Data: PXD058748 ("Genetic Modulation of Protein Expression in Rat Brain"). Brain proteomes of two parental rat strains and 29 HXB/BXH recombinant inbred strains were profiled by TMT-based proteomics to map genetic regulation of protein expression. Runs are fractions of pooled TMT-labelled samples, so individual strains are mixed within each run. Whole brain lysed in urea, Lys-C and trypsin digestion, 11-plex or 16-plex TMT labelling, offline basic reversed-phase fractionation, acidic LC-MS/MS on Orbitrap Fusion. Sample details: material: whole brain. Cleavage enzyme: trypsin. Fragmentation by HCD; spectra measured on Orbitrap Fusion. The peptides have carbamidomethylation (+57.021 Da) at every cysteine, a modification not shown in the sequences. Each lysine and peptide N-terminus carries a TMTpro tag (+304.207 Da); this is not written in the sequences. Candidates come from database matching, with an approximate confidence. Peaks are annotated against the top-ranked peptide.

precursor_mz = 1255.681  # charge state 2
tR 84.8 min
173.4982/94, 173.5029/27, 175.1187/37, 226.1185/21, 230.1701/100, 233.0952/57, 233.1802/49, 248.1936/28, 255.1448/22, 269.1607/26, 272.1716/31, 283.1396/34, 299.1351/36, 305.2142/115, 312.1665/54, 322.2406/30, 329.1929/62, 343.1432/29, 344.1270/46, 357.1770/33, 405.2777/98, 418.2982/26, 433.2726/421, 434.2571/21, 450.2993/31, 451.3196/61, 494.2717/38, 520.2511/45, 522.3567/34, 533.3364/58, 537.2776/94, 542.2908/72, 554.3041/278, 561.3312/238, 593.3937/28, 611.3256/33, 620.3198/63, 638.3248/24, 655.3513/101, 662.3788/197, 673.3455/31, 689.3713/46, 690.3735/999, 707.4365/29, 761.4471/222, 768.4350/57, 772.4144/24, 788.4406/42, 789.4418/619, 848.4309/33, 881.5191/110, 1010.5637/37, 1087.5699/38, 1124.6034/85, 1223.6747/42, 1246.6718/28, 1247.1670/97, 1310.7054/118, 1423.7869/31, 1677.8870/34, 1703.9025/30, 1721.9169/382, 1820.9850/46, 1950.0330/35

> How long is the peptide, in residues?
It contains 20 residues.

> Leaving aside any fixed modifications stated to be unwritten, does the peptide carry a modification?
No, nothing to report.

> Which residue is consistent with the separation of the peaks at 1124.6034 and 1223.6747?
Difference 99.0713, in line with valine (V) (residue mass 99.0684).

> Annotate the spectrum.
| m/z | ion |
|---|---|
| 690.3735 | b3 |
| 789.4418 | b4 |
| 433.2726 | b1 |
| 1721.9169 | y16 |
| 554.3041 | y5 |
| 561.3312 | b2 |
| 761.4471 | a4 |
| 662.3788 | a3 |
| 1310.7054 | y12 |
| 305.2142 | intact tag |
| 881.5191 | y8 |
| 655.3513 | y6 |
| 405.2777 | a1 |
| 1247.1670 | prec-17^2+ |
| 537.2776 | y5-17 |
| 1124.6034 | y10 |
| 329.1929 | y3 |
| 533.3364 | a2 |
| 768.4350 | y7 |
| 312.1665 | y3-17 |
| 1820.9850 | y17 |
| 1223.6747 | y11 |
| 1087.5699 | b7 |
| 175.1187 | y1 |
| 1010.5637 | y9 |
| 299.1351 | internal PSN |
| 1950.0330 | y18 |
| 283.1396 | internal PQG |
| 357.1770 | internal QEV |
| 673.3455 | b3-17 |
| 272.1716 | y2 |
| 1423.7869 | y13 |
| 1703.9025 | y16-18 |
| 1246.6718 | prec-18^2+ |
| 638.3248 | y6-17 |
| 772.4144 | b4-17 |
| 255.1448 | y2-17 |
| 226.1185 | internal PQ |

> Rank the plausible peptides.
QQEVPSNLSVNELLTPQGPR, probability 99%

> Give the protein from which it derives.
non-specific serine/threonine protein kinase (Araf, A6JZR8), residues 204 to 223.